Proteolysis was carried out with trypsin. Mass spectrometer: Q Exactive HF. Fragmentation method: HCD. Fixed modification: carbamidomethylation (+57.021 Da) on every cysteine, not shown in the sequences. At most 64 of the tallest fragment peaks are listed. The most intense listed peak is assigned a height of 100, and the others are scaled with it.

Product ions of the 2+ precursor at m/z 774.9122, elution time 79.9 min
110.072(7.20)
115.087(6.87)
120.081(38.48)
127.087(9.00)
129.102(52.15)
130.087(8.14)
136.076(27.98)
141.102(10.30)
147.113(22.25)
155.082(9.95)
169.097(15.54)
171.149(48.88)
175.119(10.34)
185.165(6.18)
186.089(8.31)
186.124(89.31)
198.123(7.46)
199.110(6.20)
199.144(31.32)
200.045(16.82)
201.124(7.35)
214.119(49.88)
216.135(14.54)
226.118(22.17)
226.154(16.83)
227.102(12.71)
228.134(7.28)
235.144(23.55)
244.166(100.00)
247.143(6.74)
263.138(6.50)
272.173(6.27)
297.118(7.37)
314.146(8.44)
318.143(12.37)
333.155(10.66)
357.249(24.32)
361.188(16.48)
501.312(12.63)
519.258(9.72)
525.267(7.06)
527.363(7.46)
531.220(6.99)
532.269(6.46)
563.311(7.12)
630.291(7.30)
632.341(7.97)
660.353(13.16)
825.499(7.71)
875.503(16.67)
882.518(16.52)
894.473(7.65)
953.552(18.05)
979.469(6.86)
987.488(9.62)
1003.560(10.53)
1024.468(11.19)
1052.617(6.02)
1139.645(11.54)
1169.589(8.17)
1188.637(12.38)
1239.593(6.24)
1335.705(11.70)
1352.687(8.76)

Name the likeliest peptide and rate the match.
NVFGQQGQYAVIPK, 99%

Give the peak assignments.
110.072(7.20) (none)
115.087(6.87) (none)
120.081(38.48) (imm F)
127.087(9.00) (none)
129.102(52.15) (y1-H2O)
130.087(8.14) (y1-NH3)
136.076(27.98) (imm Y)
141.102(10.30) (none)
147.113(22.25) (y1)
155.082(9.95) (none)
169.097(15.54) (none)
171.149(48.88) (none)
175.119(10.34) (none)
185.165(6.18) (none)
186.089(8.31) (internal-GQ)
186.124(89.31) (a2)
198.123(7.46) (none)
199.110(6.20) (none)
199.144(31.32) (none)
200.045(16.82) (none)
201.124(7.35) (none)
214.119(49.88) (b2)
216.135(14.54) (none)
226.118(22.17) (none)
226.154(16.83) (y2-H2O)
227.102(12.71) (none)
228.134(7.28) (none)
235.144(23.55) (none)
244.166(100.00) (y2)
247.143(6.74) (internal-VF)
263.138(6.50) (none)
272.173(6.27) (none)
297.118(7.37) (none)
314.146(8.44) (internal-GQQ)
318.143(12.37) (none)
333.155(10.66) (internal-FGQ)
357.249(24.32) (y3)
361.188(16.48) (b3)
501.312(12.63) (none)
519.258(9.72) (none)
525.267(7.06) (none)
527.363(7.46) (none)
531.220(6.99) (none)
532.269(6.46) (none)
563.311(7.12) (none)
630.291(7.30) (none)
632.341(7.97) (none)
660.353(13.16) (none)
825.499(7.71) (none)
875.503(16.67) (y8)
882.518(16.52) (none)
894.473(7.65) (none)
953.552(18.05) (none)
979.469(6.86) (none)
987.488(9.62) (none)
1003.560(10.53) (y9)
1024.468(11.19) (none)
1052.617(6.02) (none)
1139.645(11.54) (none)
1169.589(8.17) (none)
1188.637(12.38) (y11)
1239.593(6.24) (none)
1335.705(11.70) (y12)
1352.687(8.76) (none)

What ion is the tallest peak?
m/z 244.166 = y2; the last 2 residues (PK), charge 1+.

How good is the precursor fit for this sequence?
That is an error of +0.1 ppm, since the calculated m/z is 774.9121.

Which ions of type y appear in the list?
y1, y2, y3, y8, y9, y11 and y12.